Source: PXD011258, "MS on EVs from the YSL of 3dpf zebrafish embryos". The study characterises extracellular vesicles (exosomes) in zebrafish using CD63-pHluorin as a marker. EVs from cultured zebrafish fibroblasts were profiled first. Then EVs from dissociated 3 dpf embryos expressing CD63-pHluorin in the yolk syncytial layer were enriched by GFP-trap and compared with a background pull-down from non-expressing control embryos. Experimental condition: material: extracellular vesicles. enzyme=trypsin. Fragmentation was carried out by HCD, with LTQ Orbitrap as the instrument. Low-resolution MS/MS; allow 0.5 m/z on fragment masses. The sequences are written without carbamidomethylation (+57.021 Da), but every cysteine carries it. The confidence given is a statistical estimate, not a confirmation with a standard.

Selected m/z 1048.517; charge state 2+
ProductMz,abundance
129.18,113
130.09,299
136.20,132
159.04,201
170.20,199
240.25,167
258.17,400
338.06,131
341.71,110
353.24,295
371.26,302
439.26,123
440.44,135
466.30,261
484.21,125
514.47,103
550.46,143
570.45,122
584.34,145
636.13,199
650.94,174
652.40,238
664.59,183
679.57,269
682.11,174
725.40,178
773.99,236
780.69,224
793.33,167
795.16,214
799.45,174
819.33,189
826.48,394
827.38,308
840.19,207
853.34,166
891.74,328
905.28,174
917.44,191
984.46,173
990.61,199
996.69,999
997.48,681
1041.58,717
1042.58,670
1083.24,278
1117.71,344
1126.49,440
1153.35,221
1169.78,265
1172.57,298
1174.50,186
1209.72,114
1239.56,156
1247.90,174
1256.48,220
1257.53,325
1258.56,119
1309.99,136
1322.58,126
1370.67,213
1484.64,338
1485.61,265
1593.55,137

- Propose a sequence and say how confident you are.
  EQIIQDLSQPGISGDNPER (0.99)

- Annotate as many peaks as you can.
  {"1041.58": "y(10)", "1169.78": "y(11)", "1256.48": "y(12)", "1484.64": "y(14)", "258.17": "b(2)", "371.26": "b(3)", "484.21": "b(4)", "1209.72": "b(11)", "1322.58": "b(12)", "1239.56": "y(12)-NH3", "240.25": "b(2)-H2O", "353.24": "b(3)-H2O", "466.30": "b(4)-H2O", "584.34": "a(5)", "1485.61": "y(14) isotope"}

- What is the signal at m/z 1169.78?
  m/z 1169.78 corresponds to y(11), i.e. the last 11 residues (QPGISGDNPER), charge 1+.

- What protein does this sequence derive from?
  UDP-glucose 6-dehydrogenase (ugdh, A8WGP7), residues 374 to 392.